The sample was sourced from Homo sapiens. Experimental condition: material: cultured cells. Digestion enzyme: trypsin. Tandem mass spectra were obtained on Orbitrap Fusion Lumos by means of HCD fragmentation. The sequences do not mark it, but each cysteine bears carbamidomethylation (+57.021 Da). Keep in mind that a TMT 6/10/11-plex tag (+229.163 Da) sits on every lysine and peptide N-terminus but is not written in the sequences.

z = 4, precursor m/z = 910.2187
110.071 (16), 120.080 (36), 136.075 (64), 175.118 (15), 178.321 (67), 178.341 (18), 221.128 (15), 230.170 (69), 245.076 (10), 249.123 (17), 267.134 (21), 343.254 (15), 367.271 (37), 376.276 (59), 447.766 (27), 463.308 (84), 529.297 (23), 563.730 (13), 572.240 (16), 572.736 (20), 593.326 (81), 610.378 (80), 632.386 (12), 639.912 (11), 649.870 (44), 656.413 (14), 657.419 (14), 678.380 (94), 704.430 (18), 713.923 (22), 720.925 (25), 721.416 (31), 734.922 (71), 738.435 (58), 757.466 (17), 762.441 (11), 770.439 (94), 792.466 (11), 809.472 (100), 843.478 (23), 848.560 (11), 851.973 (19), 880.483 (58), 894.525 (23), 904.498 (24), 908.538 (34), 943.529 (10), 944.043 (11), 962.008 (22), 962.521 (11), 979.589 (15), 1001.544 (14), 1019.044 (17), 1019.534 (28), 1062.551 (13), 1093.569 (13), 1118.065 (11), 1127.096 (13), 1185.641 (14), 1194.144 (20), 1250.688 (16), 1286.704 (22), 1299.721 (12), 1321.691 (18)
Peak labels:
immonium H	110.07
immonium F	120.08
immonium Y	136.08
whole tag	230.17
internal DE	245.08
b(1)	343.25
y(1)	376.28
b(6)(2+)	447.77
y(2)	463.31
b(7)(2+)	529.30
b(8)(2+)	593.33
y(3)	610.38
b(9)(2+)	649.87
b(4)	656.41
b(10)(2+)	678.38
b(11)(2+)	734.92
y(4)	738.44
b(5)	757.47
b(12)(2+)	770.44
y(5)	809.47
b(13)(2+)	851.97
b(14)(2+)	880.48
b(6)	894.53
y(6)	908.54
b(15)(2+)	962.01
b(16)(2+)	1019.04
b(17)(2+)	1062.55
b(18)-NH3(2+)	1118.07
b(8)	1185.64
Rank 1: LLAETHYQLGLAYGYNSQYDEAVAQFSK
How sure: 0.99
Modified residues: only the fixed ones; Molecular formula: C161[13C]8H251N37[15N]2O50; Mass error: -1.3 ppm; Explained intensity: 66%; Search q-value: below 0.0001; Protein: Nuclear autoantigenic sperm protein (NASP, P49321); Protein's organism: Homo sapiens; Precursor neutral mass: 3636.846 Da